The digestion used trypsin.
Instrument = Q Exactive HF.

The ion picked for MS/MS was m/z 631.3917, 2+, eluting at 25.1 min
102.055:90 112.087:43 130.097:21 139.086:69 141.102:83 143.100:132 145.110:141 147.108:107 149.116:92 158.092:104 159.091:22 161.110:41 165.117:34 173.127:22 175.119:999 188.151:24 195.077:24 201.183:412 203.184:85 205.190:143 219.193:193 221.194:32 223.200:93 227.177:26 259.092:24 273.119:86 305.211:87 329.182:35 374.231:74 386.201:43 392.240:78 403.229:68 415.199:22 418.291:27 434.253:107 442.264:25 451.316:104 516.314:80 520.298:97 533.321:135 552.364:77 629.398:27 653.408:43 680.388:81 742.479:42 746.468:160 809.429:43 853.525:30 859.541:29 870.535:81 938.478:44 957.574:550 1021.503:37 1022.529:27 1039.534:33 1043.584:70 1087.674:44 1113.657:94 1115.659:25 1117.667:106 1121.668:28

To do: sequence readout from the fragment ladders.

The precursor ion at m/z 631.3917 carries charge 2+, so its neutral mass is 1260.769 Da.

y ions: C-terminus first, starting mass water plus a proton (19.018):
y1 175.119: +156.101 = R
y3 403.229: +228.110 = a gap, perhaps D + L/I, or E + V, or M + P
y4 516.314: +113.085 = L/I
y5 629.398: +113.084 = L/I
y6 742.479: +113.081 = L/I
y7 870.535: +128.056 = Q
How far from the last y ion to MH+? 391.24 = S with the terminal +304.21

b ladder, starting at 1.007 for a proton, read from the N-terminus:
b1 392.240: +391.233 = S with the terminal +304.21
b2 520.298: +128.058 = Q
b4 746.468: +226.170 = perhaps L/I + L/I
b5 859.541: +113.073 = L/I
Delta (MH+ - H2O - last b): 384.22 = an open gap

What the steps support is [iTRAQ8plex]-SQLLL[gap 228.110]R; they leave the rest open. Leu and Ile weigh the same, so both are written L.

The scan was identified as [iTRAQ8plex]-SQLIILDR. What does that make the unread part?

- LD: calculated 228.111, observed 228.110
Calculated mass 1260.771 Da; observed 1260.769 Da.

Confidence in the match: secure
Marked peaks:
immonium R-NH3: 112.087
y1-NH3: 158.092
y1: 175.119
y2-NH3: 273.119
intact tag: 305.211
y3-NH3: 386.201
b1: 392.240
y3: 403.229
y4: 516.314
b2: 520.298
y5: 629.398
y6: 742.479
b4: 746.468
y7-NH3: 853.525
b5: 859.541
y7: 870.535
b7: 1087.674
Probably co-isolated: [iTRAQ8plex]-EVFEETVVTTK[iTRAQ8plex] (3+), giving y1 451.316, b2 533.321, y2 552.364, y3 653.408, b3 680.388, b4 809.429, b5 938.478